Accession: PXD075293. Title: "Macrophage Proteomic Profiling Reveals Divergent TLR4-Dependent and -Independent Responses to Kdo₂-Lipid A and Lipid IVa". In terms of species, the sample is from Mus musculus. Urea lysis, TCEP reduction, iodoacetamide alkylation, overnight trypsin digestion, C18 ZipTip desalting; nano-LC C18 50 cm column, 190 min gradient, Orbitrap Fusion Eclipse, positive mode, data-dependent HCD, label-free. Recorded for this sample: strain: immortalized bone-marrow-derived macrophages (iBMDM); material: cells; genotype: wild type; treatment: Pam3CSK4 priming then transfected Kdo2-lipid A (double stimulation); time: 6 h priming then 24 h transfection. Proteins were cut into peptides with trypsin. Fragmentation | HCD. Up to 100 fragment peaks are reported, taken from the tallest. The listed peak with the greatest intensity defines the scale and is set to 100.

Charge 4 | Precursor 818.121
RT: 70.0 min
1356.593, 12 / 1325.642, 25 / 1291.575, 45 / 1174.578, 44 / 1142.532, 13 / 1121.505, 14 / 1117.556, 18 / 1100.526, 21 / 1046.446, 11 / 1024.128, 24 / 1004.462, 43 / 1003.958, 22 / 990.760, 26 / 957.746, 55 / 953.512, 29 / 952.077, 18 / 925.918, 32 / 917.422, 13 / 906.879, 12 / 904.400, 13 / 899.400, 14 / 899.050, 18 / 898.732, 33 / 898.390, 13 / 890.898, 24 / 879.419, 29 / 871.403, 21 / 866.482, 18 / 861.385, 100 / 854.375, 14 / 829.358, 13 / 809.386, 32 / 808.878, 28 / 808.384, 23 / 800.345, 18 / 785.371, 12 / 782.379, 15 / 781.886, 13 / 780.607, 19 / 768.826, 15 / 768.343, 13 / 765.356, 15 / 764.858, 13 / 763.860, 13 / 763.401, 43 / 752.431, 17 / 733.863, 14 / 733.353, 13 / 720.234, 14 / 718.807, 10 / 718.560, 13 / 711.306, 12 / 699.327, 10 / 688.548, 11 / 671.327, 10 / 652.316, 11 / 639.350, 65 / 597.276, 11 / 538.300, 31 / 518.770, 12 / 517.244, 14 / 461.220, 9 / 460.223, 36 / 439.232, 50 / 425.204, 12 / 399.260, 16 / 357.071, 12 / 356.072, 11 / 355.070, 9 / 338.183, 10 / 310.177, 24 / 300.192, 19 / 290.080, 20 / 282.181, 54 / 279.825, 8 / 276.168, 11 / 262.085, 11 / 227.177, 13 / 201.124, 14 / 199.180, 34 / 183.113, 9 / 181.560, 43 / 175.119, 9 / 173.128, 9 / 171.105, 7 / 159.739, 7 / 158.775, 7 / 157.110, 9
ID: VTVVC(+57.02)EPEDYAGVAAEM(+15.99)HGSDSKDTSLETR - fairly confident
PTMs: carbamidomethylation on C5 and oxidation on M17 | Chemical formula: C134H213N37O54S2 | Share of listed intensity explained: 29% | Backbone bonds with an ion: 10 of 29 | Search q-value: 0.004 | Taxon: Mus musculus
Assigned peaks:
y1-H2O+ 157.110
a2+ 173.128
y1+ 175.119
b2-H2O+ 183.113
b2+ 201.124
y2+ 276.168
b3-H2O+ 282.181
b3+ 300.192
b4+ 399.260
TVVC(+57.02) internal 460.223
y9++ 518.770
y24+++ 861.385
y25+++ 904.400
y17++ 925.918
y26+++ 957.746
y27+++ 990.760
y19++ 1003.958
y19++ isotope 1004.462
y24++ 1291.575